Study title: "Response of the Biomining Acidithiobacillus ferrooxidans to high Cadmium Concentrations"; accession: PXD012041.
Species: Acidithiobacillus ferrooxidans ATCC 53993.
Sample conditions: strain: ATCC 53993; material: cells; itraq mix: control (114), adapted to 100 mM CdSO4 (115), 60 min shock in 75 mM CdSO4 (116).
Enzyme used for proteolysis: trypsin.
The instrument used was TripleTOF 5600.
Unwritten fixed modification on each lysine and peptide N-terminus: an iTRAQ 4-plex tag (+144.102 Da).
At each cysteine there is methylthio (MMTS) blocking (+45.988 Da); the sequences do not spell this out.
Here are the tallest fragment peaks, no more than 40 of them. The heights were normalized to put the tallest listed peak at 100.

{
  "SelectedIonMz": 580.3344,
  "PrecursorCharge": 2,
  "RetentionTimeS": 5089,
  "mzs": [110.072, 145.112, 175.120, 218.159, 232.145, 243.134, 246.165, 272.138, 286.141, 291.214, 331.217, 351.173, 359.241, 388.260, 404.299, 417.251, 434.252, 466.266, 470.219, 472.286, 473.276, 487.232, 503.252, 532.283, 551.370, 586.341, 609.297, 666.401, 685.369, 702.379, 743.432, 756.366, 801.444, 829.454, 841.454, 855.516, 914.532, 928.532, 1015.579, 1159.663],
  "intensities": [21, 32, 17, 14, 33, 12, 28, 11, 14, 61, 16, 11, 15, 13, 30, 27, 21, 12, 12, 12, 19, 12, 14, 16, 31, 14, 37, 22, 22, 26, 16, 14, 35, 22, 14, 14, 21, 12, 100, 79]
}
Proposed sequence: SVYDFIK
How sure: 0.99
Competing matches: -
Modified residues: only the fixed ones
Formula: C50[13C]6H86N10[15N]2O14
Mass error: +1.2 ppm
Explained intensity: 36%
Bond coverage: 6 of 6
Measured neutral mass: 1158.654 Da
Stretches of unproven order: none
Interpreted peaks:
precursor: 1159.663
y1: 291.214
b4: 609.297
b1: 232.145
y3: 551.370
y2: 404.299
y5: 829.454
y4: 666.401
b5: 756.366
y6: 928.532